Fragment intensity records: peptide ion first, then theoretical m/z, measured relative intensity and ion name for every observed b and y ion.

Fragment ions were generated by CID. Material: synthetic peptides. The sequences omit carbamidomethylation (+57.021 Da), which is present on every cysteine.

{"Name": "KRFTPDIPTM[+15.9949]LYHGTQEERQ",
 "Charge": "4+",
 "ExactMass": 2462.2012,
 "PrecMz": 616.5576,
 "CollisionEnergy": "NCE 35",
 "peakList": {"210.796": [1, "b5³⁺"], "216.614": [1, "y3²⁺"], "216.640": [1, "b3²⁺"], "249.138": [6, "b6³⁺"], "267.163": [2, "b4²⁺"], "281.135": [1, "y4²⁺"], "285.203": [5, "b2"], "303.178": [8, "y2"], "315.690": [5, "b5²⁺"], "328.821": [1, "y8³⁺"], "345.164": [4, "y5²⁺"], "373.203": [178, "b6²⁺"], "383.176": [2, "y9³⁺"], "395.688": [3, "y6²⁺"], "401.878": [2, "b10³⁺"], "420.870": [86, "y10³⁺"], "424.199": [5, "y7²⁺"], "429.745": [246, "b7²⁺"], "432.220": [35, "y3"], "432.272": [35, "b3"], "439.573": [3, "b11³⁺"], "469.882": [4, "y11³⁺"], "478.272": [32, "b8²⁺"], "492.728": [20, "y8²⁺"], "493.927": [6, "b12³⁺"], "503.565": [6, "y12³⁺"], "528.795": [18, "b9²⁺"], "533.319": [22, "b4"], "535.916": [999, "y13³⁺"], "539.613": [12, "b13³⁺"], "558.620": [9, "b14³⁺"], "561.263": [26, "y4"], "573.610": [103, "y14³⁺"], "592.303": [42, "b15³⁺"], "602.313": [33, "b10²⁺"], "611.953": [1, "y15³⁺"], "630.372": [20, "b5"], "630.802": [20, "y10²⁺"], "644.304": [21, "y16³⁺"], "658.855": [18, "b11²⁺"], "677.986": [30, "y17³⁺"], "678.003": [30, "b17³⁺"], "689.321": [20, "y5"], "704.320": [36, "y11²⁺"], "740.387": [79, "b12²⁺"], "745.399": [124, "b6"], "754.844": [120, "y12²⁺"], "779.043": [18, "y19³⁺"], "790.369": [13, "y6"], "803.370": [971, "y13²⁺"], "808.916": [11, "b13²⁺"], "837.427": [7, "b14²⁺"], "847.390": [39, "y7"], "858.483": [307, "b7"], "859.912": [195, "y14²⁺"], "887.951": [4, "b15²⁺"], "917.425": [8, "y15²⁺"], "951.980": [3, "b16²⁺"], "955.536": [1, "b8"], "965.952": [7, "y16²⁺"], "984.449": [12, "y8"], "1016.476": [3, "y17²⁺"], "1016.501": [3, "b17²⁺"], "1081.023": [1, "b18²⁺"], "1090.010": [1, "y18²⁺"], "1147.513": [4, "y9"], "1159.073": [1, "b19²⁺"], "1203.619": [1, "b10"], "1260.597": [1, "y10"], "1479.766": [1, "b12"]}}

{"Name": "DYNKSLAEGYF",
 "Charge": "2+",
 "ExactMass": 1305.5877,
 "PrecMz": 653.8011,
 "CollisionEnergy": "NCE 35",
 "peakList": {"279.098": [97, "b2"], "329.150": [169, "y2"], "361.179": [8, "b6²⁺"], "386.171": [316, "y3"], "393.140": [92, "b3"], "461.219": [35, "b8²⁺"], "489.730": [136, "b9²⁺"], "514.756": [88, "y9²⁺"], "515.214": [410, "y4"], "521.235": [217, "b4"], "571.262": [687, "b10²⁺"], "586.251": [498, "y5"], "596.288": [282, "y10²⁺"], "608.267": [120, "b5"], "699.335": [97, "y6"], "721.352": [518, "b6"], "786.367": [240, "y7"], "792.389": [654, "b7"], "914.462": [129, "y8"], "921.431": [999, "b8"], "978.453": [525, "b9"], "1028.505": [264, "y9"], "1141.516": [628, "b10"], "1191.568": [1, "y10"]}}

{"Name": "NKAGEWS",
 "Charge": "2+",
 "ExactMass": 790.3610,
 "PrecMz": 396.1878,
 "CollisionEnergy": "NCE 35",
 "peakList": {"186.106": [7, "b4²⁺"], "243.145": [410, "b2"], "292.129": [344, "y2"], "314.182": [170, "b3"], "339.166": [38, "y6²⁺"], "343.666": [332, "b6²⁺"], "371.204": [107, "b4"], "421.172": [34, "y3"], "478.193": [103, "y4"], "500.246": [364, "b5"], "549.230": [999, "y5"], "677.325": [50, "y6"], "686.326": [478, "b6"]}}

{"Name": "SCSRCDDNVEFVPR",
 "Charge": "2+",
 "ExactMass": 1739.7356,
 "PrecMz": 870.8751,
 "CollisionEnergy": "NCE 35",
 "peakList": {"248.070": [4, "b2"], "272.172": [109, "y2"], "335.102": [16, "b3"], "371.240": [56, "y3"], "441.147": [17, "b7²⁺"], "488.248": [16, "y8²⁺"], "491.203": [62, "b4"], "498.169": [22, "b8²⁺"], "518.309": [410, "y4"], "547.703": [44, "b9²⁺"], "647.351": [104, "y5"], "651.234": [32, "b5"], "685.759": [34, "b11²⁺"], "703.828": [14, "y11²⁺"], "735.293": [18, "b12²⁺"], "746.420": [55, "y6"], "747.344": [162, "y12²⁺"], "766.261": [673, "b6"], "783.819": [28, "b13²⁺"], "827.359": [71, "y13²⁺"], "860.462": [999, "y7"], "881.288": [961, "b7"], "975.489": [603, "y8"], "995.331": [51, "b8"], "1090.516": [79, "y9"], "1094.399": [63, "b9"], "1223.442": [326, "b10"], "1250.547": [137, "y10"], "1370.510": [81, "b11"], "1406.648": [3, "y11"], "1469.578": [224, "b12"], "1493.680": [3, "y12"], "1566.631": [30, "b13"]}}

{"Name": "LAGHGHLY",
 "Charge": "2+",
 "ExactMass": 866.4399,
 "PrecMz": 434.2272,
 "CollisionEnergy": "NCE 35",
 "peakList": {"182.081": [139, "y1"], "185.128": [91, "b2"], "190.108": [1, "b4²⁺"], "242.150": [24, "b3"], "245.126": [1, "y4²⁺"], "295.165": [209, "y2"], "343.690": [999, "b7²⁺"], "377.685": [363, "y7²⁺"], "379.209": [61, "b4"], "432.224": [1, "y3"], "436.230": [5, "b5"], "489.246": [112, "y4"], "573.289": [426, "b6"], "626.305": [56, "y5"], "683.326": [323, "y6"], "686.373": [167, "b7"], "754.363": [80, "y7"]}}

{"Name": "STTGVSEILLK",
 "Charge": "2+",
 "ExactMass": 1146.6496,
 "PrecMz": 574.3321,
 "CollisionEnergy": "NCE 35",
 "peakList": {"189.087": [76, "b2"], "260.197": [127, "y2"], "290.135": [13, "b3"], "308.207": [1, "y5²⁺"], "347.156": [36, "b4"], "373.281": [110, "y3"], "401.258": [15, "y7²⁺"], "446.225": [251, "b5"], "480.292": [640, "y9²⁺"], "486.365": [82, "y4"], "530.816": [29, "y10²⁺"], "533.257": [48, "b6"], "615.408": [154, "y5"], "662.299": [26, "b7"], "702.440": [999, "y6"], "775.383": [58, "b8"], "801.508": [157, "y7"], "858.529": [365, "y8"], "888.467": [122, "b9"], "959.577": [518, "y9"], "1001.551": [138, "b10"], "1060.625": [1, "y10"]}}

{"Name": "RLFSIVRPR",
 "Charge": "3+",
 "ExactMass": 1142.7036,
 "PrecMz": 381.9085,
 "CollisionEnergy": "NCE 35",
 "peakList": {"136.589": [31, "y2²⁺"], "175.119": [927, "y1"], "209.134": [23, "b3²⁺"], "264.174": [74, "y4²⁺"], "270.192": [89, "b2"], "272.172": [452, "y2"], "309.192": [38, "b5²⁺"], "320.716": [87, "y5²⁺"], "358.726": [102, "b6²⁺"], "417.261": [167, "b3"], "428.273": [130, "y3"], "436.777": [253, "b7²⁺"], "437.767": [639, "y7²⁺"], "485.303": [274, "b8²⁺"], "494.309": [999, "y8²⁺"], "504.293": [655, "b4"], "527.341": [94, "y4"], "617.377": [339, "b5"], "640.425": [16, "y5"], "716.445": [44, "b6"], "727.457": [30, "y6"], "874.526": [18, "y7"], "969.599": [1, "b8"]}}

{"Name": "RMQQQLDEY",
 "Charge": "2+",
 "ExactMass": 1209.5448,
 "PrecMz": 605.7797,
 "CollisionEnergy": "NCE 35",
 "peakList": {"182.081": [84, "y1"], "272.637": [1, "b4²⁺"], "288.149": [20, "b2"], "311.124": [124, "y2"], "336.666": [12, "b5²⁺"], "393.208": [25, "b6²⁺"], "416.207": [110, "b3"], "426.151": [179, "y3"], "450.721": [126, "b7²⁺"], "515.243": [999, "b8²⁺"], "539.235": [125, "y4"], "544.266": [116, "b4"], "667.293": [73, "y5"], "672.325": [243, "b5"], "785.409": [483, "b6"], "795.352": [59, "y6"], "900.436": [420, "b7"], "923.411": [13, "y7"], "1029.478": [451, "b8"]}}

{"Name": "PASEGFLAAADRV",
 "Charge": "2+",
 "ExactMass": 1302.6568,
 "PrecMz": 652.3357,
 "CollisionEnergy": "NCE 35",
 "peakList": {"256.129": [85, "b3"], "274.187": [156, "y2"], "358.208": [12, "y7²⁺"], "385.172": [182, "b4"], "389.214": [125, "y3"], "431.743": [5, "y8²⁺"], "442.193": [41, "b5"], "460.251": [388, "y4"], "460.253": [388, "y9²⁺"], "531.289": [732, "y5"], "568.291": [27, "y11²⁺"], "589.262": [220, "b6"], "593.796": [525, "b12²⁺"], "602.326": [999, "y6"], "702.346": [221, "b7"], "715.410": [696, "y7"], "773.383": [225, "b8"], "844.420": [163, "b9"], "862.478": [281, "y8"], "915.457": [76, "b10"], "919.500": [719, "y9"], "1030.484": [118, "b11"], "1048.542": [162, "y10"], "1135.574": [579, "y11"], "1186.585": [1, "b12"], "1206.611": [105, "y12"]}}

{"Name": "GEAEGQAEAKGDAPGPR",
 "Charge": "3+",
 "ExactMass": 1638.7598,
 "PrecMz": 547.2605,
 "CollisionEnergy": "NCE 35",
 "peakList": {"165.100": [1, "y3²⁺"], "175.119": [3, "y1"], "187.071": [138, "b2"], "213.627": [57, "y4²⁺"], "249.145": [15, "y5²⁺"], "258.108": [80, "b3"], "272.172": [7, "y2"], "306.659": [1, "y6²⁺"], "329.193": [29, "y3"], "335.169": [1, "y7²⁺"], "387.151": [94, "b4"], "399.217": [56, "y8²⁺"], "426.246": [289, "y4"], "434.735": [124, "y9²⁺"], "444.173": [15, "b5"], "497.283": [82, "y5"], "499.257": [90, "y10²⁺"], "514.736": [25, "b11²⁺"], "534.775": [217, "y11²⁺"], "572.231": [128, "b6"], "572.249": [128, "b12²⁺"], "598.805": [88, "y12²⁺"], "607.768": [159, "b13²⁺"], "612.310": [27, "y6"], "627.315": [541, "y13²⁺"], "643.268": [32, "b7"], "656.294": [15, "b14²⁺"], "669.331": [87, "y7"], "684.805": [3, "b15²⁺"], "691.837": [617, "y14²⁺"], "727.355": [999, "y15²⁺"], "772.311": [32, "b8"], "791.876": [1, "y16²⁺"], "797.426": [5, "y8"], "843.348": [33, "b9"], "868.464": [7, "y9"], "971.443": [3, "b10"], "997.506": [3, "y10"], "1028.464": [5, "b11"], "1068.543": [4, "y11"], "1143.491": [4, "b12"], "1196.602": [1, "y12"], "1214.528": [19, "b13"]}}

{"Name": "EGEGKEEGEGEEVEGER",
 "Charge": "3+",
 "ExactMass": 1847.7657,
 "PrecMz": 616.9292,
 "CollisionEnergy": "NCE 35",
 "peakList": {"175.119": [50, "y1"], "181.095": [13, "y3²⁺"], "187.071": [97, "b2"], "251.119": [6, "b5²⁺"], "295.151": [133, "y5²⁺"], "304.162": [57, "y2"], "316.114": [98, "b3"], "359.672": [74, "y6²⁺"], "361.183": [659, "y3"], "373.135": [41, "b4"], "380.161": [16, "b7²⁺"], "424.193": [95, "y7²⁺"], "452.704": [172, "y8²⁺"], "473.193": [99, "b9²⁺"], "490.226": [858, "y4"], "501.230": [148, "b5"], "501.704": [148, "b10²⁺"], "517.225": [164, "y9²⁺"], "545.736": [157, "y10²⁺"], "566.225": [171, "b11²⁺"], "589.294": [999, "y5"], "610.257": [227, "y11²⁺"], "630.273": [107, "b6"], "630.747": [107, "b12²⁺"], "674.779": [59, "y12²⁺"], "680.281": [144, "b13²⁺"], "718.337": [736, "y6"], "738.826": [68, "y13²⁺"], "744.802": [116, "b14²⁺"], "759.316": [42, "b7"], "767.337": [296, "y14²⁺"], "773.313": [50, "b15²⁺"], "816.337": [114, "b8"], "831.858": [102, "y15²⁺"], "847.379": [112, "y7"], "860.369": [54, "y16²⁺"], "904.401": [103, "y8"], "945.380": [36, "b9"], "1002.401": [45, "b10"], "1033.443": [44, "y9"], "1090.465": [15, "y10"], "1131.444": [12, "b11"], "1219.507": [4, "y11"], "1260.486": [7, "b12"]}}

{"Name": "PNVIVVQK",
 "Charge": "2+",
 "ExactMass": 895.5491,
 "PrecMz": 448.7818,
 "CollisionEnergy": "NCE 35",
 "peakList": {"147.113": [52, "y1"], "212.103": [701, "b2"], "275.171": [77, "y2"], "311.171": [513, "b3"], "343.234": [5, "y6²⁺"], "374.240": [256, "y3"], "400.255": [4, "y7²⁺"], "424.255": [150, "b4"], "473.308": [552, "y4"], "523.324": [137, "b5"], "586.392": [999, "y5"], "622.392": [101, "b6"], "685.461": [886, "y6"], "750.451": [89, "b7"], "799.504": [332, "y7"]}}